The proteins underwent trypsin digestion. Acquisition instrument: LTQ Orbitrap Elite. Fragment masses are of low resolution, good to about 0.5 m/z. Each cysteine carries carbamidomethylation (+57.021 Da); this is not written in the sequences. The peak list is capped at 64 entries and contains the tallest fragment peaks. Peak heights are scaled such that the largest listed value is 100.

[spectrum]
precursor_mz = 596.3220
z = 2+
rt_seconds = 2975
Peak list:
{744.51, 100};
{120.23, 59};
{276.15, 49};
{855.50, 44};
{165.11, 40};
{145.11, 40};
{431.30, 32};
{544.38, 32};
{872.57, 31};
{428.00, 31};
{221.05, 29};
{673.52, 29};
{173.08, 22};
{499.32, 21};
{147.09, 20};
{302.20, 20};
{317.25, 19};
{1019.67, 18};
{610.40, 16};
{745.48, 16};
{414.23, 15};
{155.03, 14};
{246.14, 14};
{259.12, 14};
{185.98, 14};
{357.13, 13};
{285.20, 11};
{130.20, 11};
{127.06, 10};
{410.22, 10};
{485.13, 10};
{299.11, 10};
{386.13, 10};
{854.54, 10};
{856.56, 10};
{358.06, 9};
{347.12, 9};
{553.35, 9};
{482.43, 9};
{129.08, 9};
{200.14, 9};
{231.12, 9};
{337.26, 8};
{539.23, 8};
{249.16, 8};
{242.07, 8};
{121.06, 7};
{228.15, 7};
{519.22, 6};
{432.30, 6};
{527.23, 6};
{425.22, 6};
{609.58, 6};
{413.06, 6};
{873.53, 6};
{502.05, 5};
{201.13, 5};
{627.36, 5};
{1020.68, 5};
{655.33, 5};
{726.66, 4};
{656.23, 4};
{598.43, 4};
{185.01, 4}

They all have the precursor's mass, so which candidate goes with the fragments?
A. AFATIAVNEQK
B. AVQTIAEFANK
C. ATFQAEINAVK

C, namely ATFQAEINAVK.

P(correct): 0.99
Marked peaks: 120.23 (Imm-F) | 129.08 (y(1)-H2O) | 130.20 (y(1)-NH3) | 145.11 (a(2)) | 147.09 (y(1)) | 155.03 (b(2)-H2O) | 173.08 (b(2)) | 228.15 (y(2)-H2O) | 246.14 (y(2)) | 299.11 (y(3)-H2O) | 302.20 (b(3)-H2O) | 317.25 (y(3)) | 337.26 (y(6) 2+) | 414.23 (y(4)-NH3) | 428.00 (y(8)-H2O 2+) | 431.30 (y(4)) | 432.30 (y(4) 13C) | 519.22 (b(5)) | 527.23 (y(5)-NH3) | 544.38 (y(5)) | 655.33 (y(6)-H2O) | 673.52 (y(6)) | 744.51 (y(7)) | 745.48 (y(7) 13C) | 854.54 (y(8)-H2O) | 872.57 (y(8)) | 873.53 (y(8) 13C) | 1019.67 (y(9)) | 1020.68 (y(9) 13C)